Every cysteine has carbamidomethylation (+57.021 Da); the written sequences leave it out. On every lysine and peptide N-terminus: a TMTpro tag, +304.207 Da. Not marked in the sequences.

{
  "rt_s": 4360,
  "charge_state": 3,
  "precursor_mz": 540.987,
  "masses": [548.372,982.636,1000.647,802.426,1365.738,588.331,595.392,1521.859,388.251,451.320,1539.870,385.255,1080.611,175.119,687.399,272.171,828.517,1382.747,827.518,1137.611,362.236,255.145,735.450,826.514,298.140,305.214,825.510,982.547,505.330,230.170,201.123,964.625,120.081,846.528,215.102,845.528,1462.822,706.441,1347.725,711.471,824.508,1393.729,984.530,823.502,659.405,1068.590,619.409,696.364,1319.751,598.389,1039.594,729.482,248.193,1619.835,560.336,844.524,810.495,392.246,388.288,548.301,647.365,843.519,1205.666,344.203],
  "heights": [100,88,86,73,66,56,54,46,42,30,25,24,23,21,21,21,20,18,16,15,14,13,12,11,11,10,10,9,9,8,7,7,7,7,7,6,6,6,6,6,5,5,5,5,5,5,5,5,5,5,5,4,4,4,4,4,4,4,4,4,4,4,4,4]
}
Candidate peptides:
1. GPEVDISAPK	almost certain
Modifications: only the fixed ones
Formula: C60[13C]14H123N13[15N]4O22
Matched intensity: 29%
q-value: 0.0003
From protein: AHNAK nucleoprotein (Ahnak, E9Q616)
Organism: Mus musculus
Precursor neutral mass: 1619.939 Da
Residues whose order the peaks leave open: P2-E3
Ion assignments: 451.320 [y1 +K] | 548.372 [y2 +P] | 619.409 [y3 +A] | 706.441 [y4 +S] | 362.236 [b1 +G] | 588.331 [b3 +PE] | 687.399 [b4 +V] | 802.426 [b5 +D] | 984.530 [b7-H2O] | 560.336 [a3] | 659.405 [a4] | 305.214 [intact tag]

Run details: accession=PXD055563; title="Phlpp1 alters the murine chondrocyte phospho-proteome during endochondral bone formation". The sample derives from Mus musculus. Experimental condition: material: chondrocytes; extract: phosphopeptide enriched (Fe-NTA); fraction: 12. The proteins underwent trypsin digestion. MS used: Orbitrap Fusion Lumos.